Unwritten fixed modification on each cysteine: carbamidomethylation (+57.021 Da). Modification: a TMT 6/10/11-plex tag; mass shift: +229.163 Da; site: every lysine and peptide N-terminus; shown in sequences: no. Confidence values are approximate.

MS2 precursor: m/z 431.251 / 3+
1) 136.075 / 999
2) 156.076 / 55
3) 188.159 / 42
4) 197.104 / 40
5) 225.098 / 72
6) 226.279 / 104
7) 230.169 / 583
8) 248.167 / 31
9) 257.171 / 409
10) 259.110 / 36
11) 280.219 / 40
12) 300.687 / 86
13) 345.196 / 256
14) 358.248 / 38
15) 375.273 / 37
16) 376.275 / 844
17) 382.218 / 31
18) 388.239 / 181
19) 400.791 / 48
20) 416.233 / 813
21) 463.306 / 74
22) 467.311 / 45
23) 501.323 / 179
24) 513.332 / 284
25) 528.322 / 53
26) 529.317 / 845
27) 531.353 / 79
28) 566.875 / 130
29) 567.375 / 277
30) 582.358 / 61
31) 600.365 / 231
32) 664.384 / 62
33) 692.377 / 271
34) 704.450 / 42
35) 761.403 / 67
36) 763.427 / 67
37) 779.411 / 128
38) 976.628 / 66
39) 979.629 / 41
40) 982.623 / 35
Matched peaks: {"y1 +K": 376.28, "y2 +H": 513.33, "y2^2+": 257.17, "y3 +S": 600.37, "y3^2+": 300.69, "y4 +Y": 763.43, "y4^2+": 382.22, "b1 +D": 345.20, "b2 +A": 416.23, "b3 +I": 529.32, "b4 +Y": 692.38, "b5 +S": 779.41, "y3-H2O": 582.36, "b5-H2O": 761.40, "a2": 388.24, "a3": 501.32, "a4": 664.38, "internal-SH-CO": 197.10, "internal-SH": 225.10, "imm(Y)": 136.08, "tag ion": 230.17}
Match: DAIYSHK - 0.99
Molecular formula: C53[13C]8H96N12[15N]2O16; Calculated mass: 1290.7338 Da; Bonds covered: 6 of 6; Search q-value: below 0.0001; From protein: Zinc finger CCCH-type antiviral protein 1 (ZC3HAV1, Q7Z2W4); Protein positions: 823-829; Taxon: Homo sapiens; Observed mass: 1290.731 Da; Stretches of unproven order: none

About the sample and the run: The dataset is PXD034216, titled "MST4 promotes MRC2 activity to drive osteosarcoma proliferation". The sample was obtained from Homo sapiens. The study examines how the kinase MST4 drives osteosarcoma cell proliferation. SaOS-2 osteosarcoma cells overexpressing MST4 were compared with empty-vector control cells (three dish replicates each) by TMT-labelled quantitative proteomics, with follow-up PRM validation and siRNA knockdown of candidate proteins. The sample: strain: SaOS-2; material: osteosarcoma cells; tmt mix: MST4 overexpression and empty vector control, three replicates each. Protease: trypsin. Peptides were fragmented with HCD and the spectra were recorded on Orbitrap Fusion.